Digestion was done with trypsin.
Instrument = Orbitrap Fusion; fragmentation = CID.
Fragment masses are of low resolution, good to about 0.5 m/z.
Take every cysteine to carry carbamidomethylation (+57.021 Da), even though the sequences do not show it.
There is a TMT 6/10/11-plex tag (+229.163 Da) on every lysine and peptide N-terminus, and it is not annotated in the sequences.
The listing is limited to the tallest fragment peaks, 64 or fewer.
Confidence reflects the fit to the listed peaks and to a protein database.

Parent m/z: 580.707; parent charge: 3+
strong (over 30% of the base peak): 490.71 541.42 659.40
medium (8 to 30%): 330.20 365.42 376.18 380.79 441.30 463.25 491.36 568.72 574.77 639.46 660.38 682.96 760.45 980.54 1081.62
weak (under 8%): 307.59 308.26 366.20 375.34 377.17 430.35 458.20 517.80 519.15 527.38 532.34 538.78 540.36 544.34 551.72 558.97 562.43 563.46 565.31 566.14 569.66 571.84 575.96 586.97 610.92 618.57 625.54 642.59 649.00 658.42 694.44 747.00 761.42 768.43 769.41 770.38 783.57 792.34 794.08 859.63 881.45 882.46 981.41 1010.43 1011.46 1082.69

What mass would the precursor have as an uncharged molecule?
Result 1739.099 Da; calc: (m/z − 1.00728) × 3.

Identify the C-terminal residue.
K (lysine).

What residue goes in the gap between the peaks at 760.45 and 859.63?
The observed gap, 99.18, agrees with the residue mass of valine (V), 99.07.

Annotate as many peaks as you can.
376.18 y1 +K
463.25 y2 +S
562.43 y3 +V
659.40 y4 +P
760.45 y5 +T
380.79 y5^2
859.63 y6 +V
430.35 y6^2
586.97 y9^2 +TVI
768.43 b5
881.45 b6 +I
441.30 b6^2
980.54 b7 +V
490.71 b7^2
1081.62 b8 +T
541.42 b8^2
639.46 b10^2 +PV
544.34 y3-18
540.36 a3
330.20 a1 or y4^2
682.96 b11^2 or y11-18^2
574.77 p-18^3
377.17 y1 iso1
563.46 y3 iso1
660.38 y4 iso1
761.42 y5 iso1
769.41 b5 iso1
882.46 b6 iso1
981.41 b7 iso1
1082.69 b8 iso1

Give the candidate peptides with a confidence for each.
QPLTVIVTPVSK 0.99

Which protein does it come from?
E3 ubiquitin-protein ligase Itchy homolog (ITCH, Q96J02), residues 67 to 78.